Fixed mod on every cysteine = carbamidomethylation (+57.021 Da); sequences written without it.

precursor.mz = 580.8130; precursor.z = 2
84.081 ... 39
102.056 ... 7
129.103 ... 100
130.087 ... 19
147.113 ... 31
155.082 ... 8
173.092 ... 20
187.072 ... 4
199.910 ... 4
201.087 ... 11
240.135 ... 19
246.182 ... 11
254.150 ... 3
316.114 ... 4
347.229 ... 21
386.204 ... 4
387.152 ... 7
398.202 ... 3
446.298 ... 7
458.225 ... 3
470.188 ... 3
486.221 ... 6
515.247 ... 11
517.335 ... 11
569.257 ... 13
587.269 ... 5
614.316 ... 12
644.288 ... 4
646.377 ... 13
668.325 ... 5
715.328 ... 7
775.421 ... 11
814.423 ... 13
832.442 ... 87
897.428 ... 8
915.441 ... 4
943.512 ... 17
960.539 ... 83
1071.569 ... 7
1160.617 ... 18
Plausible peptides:
1) AEKGEEAVTVK 99%
Mods: none
Molecular formula: C49H85N13O19
Theoretical neutral mass: 1159.6085 Da
Cleavages seen: 9 of 10
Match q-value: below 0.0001
Source protein: Elongation factor G (fusA, A0A0B7GUM4)
Position in protein: 284-294
Order taken from the database: A1-E2
Explained peaks: 129.103 is y_1-H2O, 832.442 is y_8, 960.539 is y_9, 84.081 is Imm-K-NH3, 147.113 is y_1, 347.229 is y_3, 173.092 is a_2, 130.087 is y_1-NH3, 1160.617 is prec, 943.512 is y_9-NH3, 646.377 is y_6, 517.335 is y_5, 201.087 is b_2, 246.182 is y_2, 775.421 is y_7, 515.247 is b_5, 897.428 is b_9-H2O, 387.152 is GEEA internal, 715.328 is b_7, 1071.569 is y_10-H2O, 102.056 is Imm-E, 446.298 is y_4, 187.072 is GE internal, 915.441 is b_9, 316.114 is GEE internal, 386.204 is b_4, 644.288 is b_6, 458.225 is b_9++

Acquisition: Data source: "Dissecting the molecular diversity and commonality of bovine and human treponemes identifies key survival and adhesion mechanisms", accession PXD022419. Sample details: organism: Treponema phagedenis; material: cell pellet. Digest: trypsin. Spectra from Q Exactive.